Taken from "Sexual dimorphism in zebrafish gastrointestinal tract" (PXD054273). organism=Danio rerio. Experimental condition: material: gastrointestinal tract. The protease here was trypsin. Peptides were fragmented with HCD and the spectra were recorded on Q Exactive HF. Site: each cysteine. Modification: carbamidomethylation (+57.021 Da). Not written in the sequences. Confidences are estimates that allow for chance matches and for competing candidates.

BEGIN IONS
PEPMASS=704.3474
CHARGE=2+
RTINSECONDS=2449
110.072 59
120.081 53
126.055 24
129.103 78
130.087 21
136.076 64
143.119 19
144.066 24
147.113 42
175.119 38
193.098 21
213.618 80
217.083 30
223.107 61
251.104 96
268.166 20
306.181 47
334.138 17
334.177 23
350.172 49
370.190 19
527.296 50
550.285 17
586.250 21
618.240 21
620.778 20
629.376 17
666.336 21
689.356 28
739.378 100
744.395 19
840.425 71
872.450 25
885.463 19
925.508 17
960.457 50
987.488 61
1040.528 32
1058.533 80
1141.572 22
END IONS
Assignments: y1 +R = 175.119, y5 = 527.296, y7 +PD = 739.378, y7++ = 370.190, y8 +T = 840.425, y9 +F = 987.488, y10 +A = 1058.533, b2 +SY = 251.104, b3 +V = 350.172, y10-H2O = 1040.528, a2 = 223.107, int DT = 217.083, int YVA = 334.177, immonium F = 120.081, immonium Y = 136.076
Proposed sequence: SYVAFTPDTGPPR
ID confidence: 0.99
Monoisotopic mass: 1406.6830 Da
Matched intensity: 52%
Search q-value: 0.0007
Protein's organism: Danio rerio
Measured neutral mass: 1406.680 Da
Order not shown by the fragments: S1-Y2, P7-D8, T9-P12